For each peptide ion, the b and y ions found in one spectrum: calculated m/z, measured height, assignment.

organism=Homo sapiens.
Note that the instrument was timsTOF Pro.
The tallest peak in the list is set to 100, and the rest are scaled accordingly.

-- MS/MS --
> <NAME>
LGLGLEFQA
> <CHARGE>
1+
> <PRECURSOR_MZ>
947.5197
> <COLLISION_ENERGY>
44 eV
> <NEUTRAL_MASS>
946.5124
n|mz|Intensity (%)|annotation
1|858.472|100|b8
2|777.414|90|y7
3|583.345|69|b6
4|365.182|65|y3
5|730.413|64|b7
6|834.436|45|y8

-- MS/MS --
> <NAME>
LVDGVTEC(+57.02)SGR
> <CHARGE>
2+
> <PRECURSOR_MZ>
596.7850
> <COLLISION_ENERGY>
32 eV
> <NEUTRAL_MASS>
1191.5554
n|mz|Intensity (%)|annotation
1|709.293|100|y6
2|980.410|88|y9
3|865.383|68|y8
4|808.362|64|y7
5|608.246|53|y5
6|479.203|43|y4
7|585.324|32|b6
8|385.208|31|b4
9|1079.479|21|y10

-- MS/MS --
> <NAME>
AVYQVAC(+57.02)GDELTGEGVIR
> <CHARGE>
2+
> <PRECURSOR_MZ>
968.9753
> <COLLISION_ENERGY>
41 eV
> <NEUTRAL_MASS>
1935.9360
n|mz|Intensity (%)|annotation
1|1145.580|100|y11
2|630.357|96|y6
3|462.235|92|b4
4|844.489|90|y8
5|561.303|78|b5
6|964.419|77|b9
7|792.371|76|b7
8|731.405|71|y7
9|632.340|59|b6
10|1206.546|56|b11
11|1376.647|56|y13
12|1307.594|54|b12
13|1305.610|25|y12

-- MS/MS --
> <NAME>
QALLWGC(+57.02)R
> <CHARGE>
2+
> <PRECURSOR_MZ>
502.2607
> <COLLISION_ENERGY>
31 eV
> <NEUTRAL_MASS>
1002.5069
n|mz|Intensity (%)|annotation
1|578.250|100|y4
2|392.171|62|y3
3|691.334|58|y5
4|313.187|35|b3
5|875.456|28|y7
6|804.419|23|y6

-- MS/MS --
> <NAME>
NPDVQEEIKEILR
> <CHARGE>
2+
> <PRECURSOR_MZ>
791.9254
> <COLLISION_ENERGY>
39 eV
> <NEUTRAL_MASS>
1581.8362
n|mz|Intensity (%)|annotation
1|658.425|100|y5
2|530.330|91|y4
3|1029.594|90|y8
4|771.509|89|y6
5|327.130|87|b3
6|1256.721|82|y10
7|401.287|78|y3
8|683.299|75|b6
9|426.198|70|b4
10|900.551|67|y7
11|554.257|63|b5
12|1182.564|46|b10
13|1157.652|41|y9
14|812.342|15|b7

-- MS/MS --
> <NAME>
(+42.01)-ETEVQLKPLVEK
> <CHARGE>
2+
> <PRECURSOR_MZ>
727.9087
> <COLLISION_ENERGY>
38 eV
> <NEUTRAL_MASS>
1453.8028
n|mz|Intensity (%)|annotation
1|585.361|100|y5
2|713.456|75|y6
3|375.224|59|y3
4|1080.594|45|b9
5|276.155|43|y2
6|1179.662|29|b10
7|742.362|28|b6
8|870.457|27|b7

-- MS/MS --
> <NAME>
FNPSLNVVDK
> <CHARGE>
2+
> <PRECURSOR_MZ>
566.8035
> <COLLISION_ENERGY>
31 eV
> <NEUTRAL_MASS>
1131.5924
n|mz|Intensity (%)|annotation
1|460.277|100|y4
2|871.488|93|y8
3|871.467|89|b8
4|687.404|52|y6
5|574.320|49|y5
6|774.436|49|y7
7|262.119|36|b2

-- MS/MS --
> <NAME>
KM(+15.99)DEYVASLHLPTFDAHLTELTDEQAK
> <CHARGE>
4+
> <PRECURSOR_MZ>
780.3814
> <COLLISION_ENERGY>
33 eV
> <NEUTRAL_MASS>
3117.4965
n|mz|Intensity (%)|annotation
1|782.339|100|b6
2|595.779|74|b10++
3|940.408|73|b8
4|809.391|72|y14++
5|691.326|69|y6
6|908.442|69|y16++
7|678.344|61|y12++
8|520.207|58|b4
9|882.419|57|b15++
10|804.410|55|y7
11|475.251|48|y4
12|218.150|47|y2
13|1190.551|47|b10
14|683.271|43|b5
15|652.321|41|b11++
16|964.984|40|y17++
17|1053.492|38|b9
18|1034.500|35|y9
19|590.278|34|y5
20|1033.513|31|y18++
21|933.452|30|y8

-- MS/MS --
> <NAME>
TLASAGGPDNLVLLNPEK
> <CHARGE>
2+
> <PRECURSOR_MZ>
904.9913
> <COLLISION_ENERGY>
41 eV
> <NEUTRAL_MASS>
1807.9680
n|mz|Intensity (%)|annotation
1|713.419|100|y6
2|600.335|84|y5
3|487.251|68|y4
4|501.267|49|b6
5|1308.716|48|y12
6|215.139|46|b2
7|1436.774|46|y14
8|444.245|38|b5
9|373.208|34|y3
10|286.176|33|b3
11|1096.563|33|b12
12|925.572|32|y8
13|1209.647|31|b13
14|558.288|29|b7
15|1365.737|28|y13
16|1039.615|27|y9
17|1322.731|26|b14
18|1251.694|22|y11
19|884.411|21|b10
20|997.495|20|b11
21|1594.844|19|y16
22|770.368|16|b9
23|655.341|15|b8
24|1523.806|14|y15
25|812.488|10|y7
26|1154.642|8|y10

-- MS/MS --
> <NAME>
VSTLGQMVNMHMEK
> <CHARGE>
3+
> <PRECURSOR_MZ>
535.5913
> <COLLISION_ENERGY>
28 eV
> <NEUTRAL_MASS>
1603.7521
n|mz|Intensity (%)|annotation
1|675.295|100|y5
2|789.338|99|y6
3|659.309|87|y11++
4|544.255|85|y4
5|753.349|70|y13++
6|717.360|67|b7
7|888.407|45|y7
8|407.196|43|y3
9|1204.527|39|y10
10|1019.447|23|y8

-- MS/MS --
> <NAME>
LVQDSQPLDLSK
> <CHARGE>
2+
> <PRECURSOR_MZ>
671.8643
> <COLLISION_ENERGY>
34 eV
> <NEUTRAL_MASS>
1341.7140
n|mz|Intensity (%)|annotation
1|347.229|100|y3
2|800.451|90|y7
3|575.340|79|y5
4|887.483|76|y8
5|1002.510|76|y9
6|672.393|64|y6
7|1130.569|51|y10
8|462.256|38|y4
9|1229.637|25|y11